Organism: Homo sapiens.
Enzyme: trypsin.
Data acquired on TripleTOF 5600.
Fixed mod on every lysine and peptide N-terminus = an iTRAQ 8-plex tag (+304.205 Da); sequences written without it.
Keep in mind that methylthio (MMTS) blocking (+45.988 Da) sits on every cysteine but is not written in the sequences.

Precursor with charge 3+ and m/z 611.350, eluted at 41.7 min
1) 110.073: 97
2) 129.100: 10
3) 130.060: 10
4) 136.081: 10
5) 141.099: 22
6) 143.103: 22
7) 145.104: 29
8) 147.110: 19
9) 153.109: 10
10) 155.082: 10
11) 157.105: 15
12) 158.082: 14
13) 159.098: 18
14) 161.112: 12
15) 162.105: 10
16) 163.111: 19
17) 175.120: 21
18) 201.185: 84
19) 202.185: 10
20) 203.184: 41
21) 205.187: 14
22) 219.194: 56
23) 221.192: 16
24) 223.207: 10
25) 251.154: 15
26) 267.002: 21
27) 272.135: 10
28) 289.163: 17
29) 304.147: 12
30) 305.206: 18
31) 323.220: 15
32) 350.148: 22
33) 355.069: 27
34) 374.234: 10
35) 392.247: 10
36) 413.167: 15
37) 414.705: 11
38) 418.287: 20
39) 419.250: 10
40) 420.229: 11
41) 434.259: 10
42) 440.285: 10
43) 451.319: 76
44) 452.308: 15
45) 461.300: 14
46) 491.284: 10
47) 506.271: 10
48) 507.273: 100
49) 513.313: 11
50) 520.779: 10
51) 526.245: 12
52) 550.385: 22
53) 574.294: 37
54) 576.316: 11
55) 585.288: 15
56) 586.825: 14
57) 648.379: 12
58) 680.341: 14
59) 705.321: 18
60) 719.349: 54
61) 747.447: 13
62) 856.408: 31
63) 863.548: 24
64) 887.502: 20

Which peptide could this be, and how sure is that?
{"SDPDHLAELVK": 0.99}

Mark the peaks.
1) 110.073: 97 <imm. H>
2) 129.100: 10 <?>
3) 130.060: 10 <?>
4) 136.081: 10 <?>
5) 141.099: 22 <?>
6) 143.103: 22 <?>
7) 145.104: 29 <?>
8) 147.110: 19 <?>
9) 153.109: 10 <?>
10) 155.082: 10 <?>
11) 157.105: 15 <?>
12) 158.082: 14 <?>
13) 159.098: 18 <?>
14) 161.112: 12 <?>
15) 162.105: 10 <?>
16) 163.111: 19 <?>
17) 175.120: 21 <?>
18) 201.185: 84 <?>
19) 202.185: 10 <?>
20) 203.184: 41 <?>
21) 205.187: 14 <?>
22) 219.194: 56 <?>
23) 221.192: 16 <?>
24) 223.207: 10 <?>
25) 251.154: 15 <?>
26) 267.002: 21 <?>
27) 272.135: 10 <?>
28) 289.163: 17 <?>
29) 304.147: 12 <?>
30) 305.206: 18 <?>
31) 323.220: 15 <?>
32) 350.148: 22 <int. PDH>
33) 355.069: 27 <?>
34) 374.234: 10 <?>
35) 392.247: 10 <b1>
36) 413.167: 15 <?>
37) 414.705: 11 <?>
38) 418.287: 20 <?>
39) 419.250: 10 <?>
40) 420.229: 11 <?>
41) 434.259: 10 <?>
42) 440.285: 10 <?>
43) 451.319: 76 <y1>
44) 452.308: 15 <?>
45) 461.300: 14 <?>
46) 491.284: 10 <?>
47) 506.271: 10 <?>
48) 507.273: 100 <b2>
49) 513.313: 11 <?>
50) 520.779: 10 <?>
51) 526.245: 12 <?>
52) 550.385: 22 <y2>
53) 574.294: 37 <?>
54) 576.316: 11 <?>
55) 585.288: 15 <b8^2>
56) 586.825: 14 <?>
57) 648.379: 12 <?>
58) 680.341: 14 <?>
59) 705.321: 18 <?>
60) 719.349: 54 <b4>
61) 747.447: 13 <?>
62) 856.408: 31 <b5>
63) 863.548: 24 <y5>
64) 887.502: 20 <?>

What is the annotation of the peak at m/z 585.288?
Ion b8^2 is the peak at m/z 585.288: the first 8 residues (SDPDHLAE), charge 2+.

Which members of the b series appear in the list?
b1, b2, b4, b5 and b8.

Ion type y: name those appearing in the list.
y1, y2 and y5.